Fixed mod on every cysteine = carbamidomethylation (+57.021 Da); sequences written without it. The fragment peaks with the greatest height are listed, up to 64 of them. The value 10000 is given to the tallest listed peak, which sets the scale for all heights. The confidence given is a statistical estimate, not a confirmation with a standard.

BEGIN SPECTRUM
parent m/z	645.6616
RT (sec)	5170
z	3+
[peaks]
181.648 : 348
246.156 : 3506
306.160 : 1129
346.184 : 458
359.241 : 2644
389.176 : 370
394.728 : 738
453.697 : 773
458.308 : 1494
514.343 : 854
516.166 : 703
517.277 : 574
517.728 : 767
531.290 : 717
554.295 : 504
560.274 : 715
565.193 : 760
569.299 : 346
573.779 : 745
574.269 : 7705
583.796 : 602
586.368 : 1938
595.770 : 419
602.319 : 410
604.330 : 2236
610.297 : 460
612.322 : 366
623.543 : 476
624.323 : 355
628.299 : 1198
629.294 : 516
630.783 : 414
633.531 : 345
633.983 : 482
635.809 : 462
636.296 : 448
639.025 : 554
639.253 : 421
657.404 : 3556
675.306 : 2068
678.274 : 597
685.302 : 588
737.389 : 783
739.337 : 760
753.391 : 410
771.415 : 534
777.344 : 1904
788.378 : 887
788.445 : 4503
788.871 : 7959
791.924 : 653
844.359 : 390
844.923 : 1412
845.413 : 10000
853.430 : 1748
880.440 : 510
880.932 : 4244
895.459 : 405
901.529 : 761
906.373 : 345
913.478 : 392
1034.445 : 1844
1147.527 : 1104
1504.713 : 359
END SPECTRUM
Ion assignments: 246.156 = y2 +AR; 359.241 = y3 +I; 458.308 = y4 +V; 586.368 = y5 +Q; 657.404 = y6 +A; 788.445 = y7 +M; 394.728 = y7²⁺; 901.529 = y8 +I; 565.193 = b5; 678.274 = b6 +L; 777.344 = b7 +V; 1034.445 = b9 +EQ; 1147.527 = b10 +I; 771.415 = y7-NH3
Ranked matches:
* M[+15.9949]SSNELVEQIMAQVIAR (confidence 99%)
Mods: oxidation on M1; Calculated mass: 1933.9601 Da; Error: +1.5 ppm; Cleavages seen: 10 of 16

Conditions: Derived from Salmonella enterica subsp. enterica serovar Typhimurium str. LT2. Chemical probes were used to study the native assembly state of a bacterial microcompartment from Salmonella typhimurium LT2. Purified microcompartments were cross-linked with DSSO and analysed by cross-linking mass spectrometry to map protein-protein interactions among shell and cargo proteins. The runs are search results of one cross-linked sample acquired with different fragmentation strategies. Experimental condition: strain: LT2; treatment: DSSO cross-linker. Enzyme used for proteolysis: trypsin. Instrument: Orbitrap Fusion Lumos (fragmentation by CID).